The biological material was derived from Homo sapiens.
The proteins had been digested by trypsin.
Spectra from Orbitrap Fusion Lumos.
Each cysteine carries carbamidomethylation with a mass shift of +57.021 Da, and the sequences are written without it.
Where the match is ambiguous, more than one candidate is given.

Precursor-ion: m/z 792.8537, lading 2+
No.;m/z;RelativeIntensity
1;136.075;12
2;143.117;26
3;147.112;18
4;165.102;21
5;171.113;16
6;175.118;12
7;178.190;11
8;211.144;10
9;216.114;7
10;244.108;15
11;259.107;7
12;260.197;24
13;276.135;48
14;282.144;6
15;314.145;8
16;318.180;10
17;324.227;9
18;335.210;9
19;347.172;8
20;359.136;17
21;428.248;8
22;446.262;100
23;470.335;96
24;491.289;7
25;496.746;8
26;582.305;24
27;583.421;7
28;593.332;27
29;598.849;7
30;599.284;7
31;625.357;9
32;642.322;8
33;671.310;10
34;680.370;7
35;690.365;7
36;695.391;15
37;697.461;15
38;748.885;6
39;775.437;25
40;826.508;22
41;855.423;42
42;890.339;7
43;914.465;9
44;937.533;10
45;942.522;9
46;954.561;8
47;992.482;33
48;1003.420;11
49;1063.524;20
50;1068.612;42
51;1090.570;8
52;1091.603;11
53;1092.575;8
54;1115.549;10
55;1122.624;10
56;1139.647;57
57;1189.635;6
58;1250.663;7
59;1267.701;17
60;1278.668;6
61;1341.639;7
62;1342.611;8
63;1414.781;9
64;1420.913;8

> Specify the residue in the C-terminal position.
Arginine (R).

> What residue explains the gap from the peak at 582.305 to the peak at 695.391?
For a gap of 113.086, the match is leucine or isoleucine (L/I), with residue mass 113.084.

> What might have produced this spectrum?
GWDYAHCLPYFR
Est. probability: 99%

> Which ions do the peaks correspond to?
m/z 136.075: imm(Y)
m/z 175.118: y1+
m/z 216.114: a2+
m/z 244.108: b2+
m/z 359.136: b3+
m/z 496.746: y7++
m/z 582.305: y4+
m/z 671.310: y10++
m/z 695.391: y5+
m/z 855.423: y6+
m/z 890.339: b7+
m/z 992.482: y7+
m/z 1003.420: b8+
m/z 1063.524: y8+

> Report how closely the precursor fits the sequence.
The m/z calculates to 792.8563, so the error is -3.2 ppm.

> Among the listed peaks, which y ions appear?
y1, y4, y5, y6, y7, y8 and y10.

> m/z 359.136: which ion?
Identity of m/z 359.136: b3+ - the first 3 residues (GWD), charge 1+.